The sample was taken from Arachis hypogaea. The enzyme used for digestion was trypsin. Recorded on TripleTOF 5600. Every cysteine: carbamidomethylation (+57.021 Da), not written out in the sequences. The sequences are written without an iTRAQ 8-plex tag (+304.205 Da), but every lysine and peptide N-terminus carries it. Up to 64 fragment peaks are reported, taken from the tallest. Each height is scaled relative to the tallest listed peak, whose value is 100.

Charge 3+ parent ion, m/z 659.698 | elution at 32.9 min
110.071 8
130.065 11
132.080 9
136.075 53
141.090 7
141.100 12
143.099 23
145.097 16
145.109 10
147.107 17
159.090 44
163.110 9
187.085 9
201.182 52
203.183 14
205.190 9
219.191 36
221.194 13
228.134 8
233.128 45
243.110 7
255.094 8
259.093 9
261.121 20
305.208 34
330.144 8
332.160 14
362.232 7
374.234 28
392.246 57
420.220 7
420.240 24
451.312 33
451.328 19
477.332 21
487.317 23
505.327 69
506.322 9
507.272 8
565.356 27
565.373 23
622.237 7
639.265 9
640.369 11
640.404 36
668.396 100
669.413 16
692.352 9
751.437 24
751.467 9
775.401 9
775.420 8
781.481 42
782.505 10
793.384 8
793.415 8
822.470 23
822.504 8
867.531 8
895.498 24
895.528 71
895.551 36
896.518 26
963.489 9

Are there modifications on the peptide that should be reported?
No, none to report.

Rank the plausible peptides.
SLYLNPYAWNK, very high

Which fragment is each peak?
b3 at 668.40, b5 at 895.53, b2 at 505.33, b1 at 392.25, immonium Y at 136.08, int PY-CO at 233.13, immonium W at 159.09, b4 at 781.48, a3 at 640.40, y1 at 451.31, y2 at 565.36, y3 at 751.44, y4 at 822.47, b2-H2O at 487.32, a2 at 477.33, int PY at 261.12, int PYA at 332.16, int LN at 228.13

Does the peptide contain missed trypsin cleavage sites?
None present.

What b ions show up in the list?
b1, b2, b3, b4 and b5.